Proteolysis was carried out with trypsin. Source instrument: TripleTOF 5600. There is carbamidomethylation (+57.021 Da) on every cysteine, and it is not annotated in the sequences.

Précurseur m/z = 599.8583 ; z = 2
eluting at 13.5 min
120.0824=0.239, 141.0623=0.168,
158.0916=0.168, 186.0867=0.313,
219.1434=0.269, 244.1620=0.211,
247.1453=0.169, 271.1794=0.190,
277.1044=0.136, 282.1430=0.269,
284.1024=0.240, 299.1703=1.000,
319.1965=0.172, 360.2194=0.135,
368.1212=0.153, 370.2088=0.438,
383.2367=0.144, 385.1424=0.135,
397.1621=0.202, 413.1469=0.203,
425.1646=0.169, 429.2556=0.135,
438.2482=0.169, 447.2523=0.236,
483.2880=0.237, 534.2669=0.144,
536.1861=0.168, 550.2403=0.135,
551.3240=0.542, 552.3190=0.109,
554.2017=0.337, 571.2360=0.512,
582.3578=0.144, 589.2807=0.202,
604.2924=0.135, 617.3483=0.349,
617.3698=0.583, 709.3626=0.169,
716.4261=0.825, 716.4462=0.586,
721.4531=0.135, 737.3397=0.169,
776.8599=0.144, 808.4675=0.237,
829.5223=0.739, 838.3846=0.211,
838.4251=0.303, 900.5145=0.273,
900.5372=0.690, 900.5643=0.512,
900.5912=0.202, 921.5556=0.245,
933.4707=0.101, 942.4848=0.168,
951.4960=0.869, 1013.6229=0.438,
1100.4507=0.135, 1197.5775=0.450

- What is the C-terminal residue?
  Lysine, K.

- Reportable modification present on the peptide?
  No, nothing to report.

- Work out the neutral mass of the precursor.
  1197.702 Da, which is the difference m/z − 1.00728 multiplied by 2.

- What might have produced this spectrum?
  NALAIVGLQTAK (99%)

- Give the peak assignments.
  319.1965 [y3 +TAK], 447.2523 [y4 +Q], 617.3698 [y6 +GL], 716.4261 [y7 +V], 829.5223 [y8 +I], 900.5643 [y9 +A], 1013.6229 [y10 +L], 186.0867 [b2 +NA], 299.1703 [b3 +L], 370.2088 [b4 +A], 483.2880 [b5 +I], 582.3578 [b6 +V], 282.1430 [b3-NH3], 158.0916 [a2], 271.1794 [a3]

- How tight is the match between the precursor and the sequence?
  The deviation from the calculated m/z of 599.8613 is -5.1 ppm.